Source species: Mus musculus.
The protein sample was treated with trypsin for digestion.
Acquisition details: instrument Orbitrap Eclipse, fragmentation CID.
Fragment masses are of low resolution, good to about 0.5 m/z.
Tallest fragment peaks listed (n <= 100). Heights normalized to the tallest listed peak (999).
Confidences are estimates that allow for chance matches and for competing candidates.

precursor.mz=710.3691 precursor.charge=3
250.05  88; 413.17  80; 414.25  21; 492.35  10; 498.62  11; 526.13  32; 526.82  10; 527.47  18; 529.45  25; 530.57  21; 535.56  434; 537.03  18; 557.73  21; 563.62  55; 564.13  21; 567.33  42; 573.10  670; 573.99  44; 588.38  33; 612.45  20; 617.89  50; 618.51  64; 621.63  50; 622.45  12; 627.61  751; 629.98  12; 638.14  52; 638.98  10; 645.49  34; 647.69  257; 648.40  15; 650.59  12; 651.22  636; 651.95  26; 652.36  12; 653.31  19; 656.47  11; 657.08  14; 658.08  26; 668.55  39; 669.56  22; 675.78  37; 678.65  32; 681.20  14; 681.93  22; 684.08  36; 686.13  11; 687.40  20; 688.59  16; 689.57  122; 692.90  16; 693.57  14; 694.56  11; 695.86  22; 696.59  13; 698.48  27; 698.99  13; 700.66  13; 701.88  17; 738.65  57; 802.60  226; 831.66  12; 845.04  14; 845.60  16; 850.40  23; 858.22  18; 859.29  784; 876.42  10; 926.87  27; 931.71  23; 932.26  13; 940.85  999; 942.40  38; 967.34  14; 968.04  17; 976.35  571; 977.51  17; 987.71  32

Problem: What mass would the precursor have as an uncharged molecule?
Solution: By the relation M = (m/z − 1.00728) × 3, M is 2128.085 Da.

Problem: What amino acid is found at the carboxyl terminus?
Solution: Cysteine (C)

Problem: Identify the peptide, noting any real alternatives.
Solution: (tmtpro)-K(tmtpro)DHADVSNQLYAC(cam)
Probability: 99%

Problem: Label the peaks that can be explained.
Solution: 940.85 b11++, 859.29 b10++, 627.61 b11+++, 573.10 b10+++, 651.22 b12+++, 976.35 b12++, 535.56 b9+++, 802.60 b9++, 250.05 y2+, 413.17 y3+, 738.65 b8++, 638.14 b6++, 588.38 b5++, 414.25 y3+ iso1

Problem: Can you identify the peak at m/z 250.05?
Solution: m/z 250.05, ion y2+, the last 2 residues (AC), charge 1+.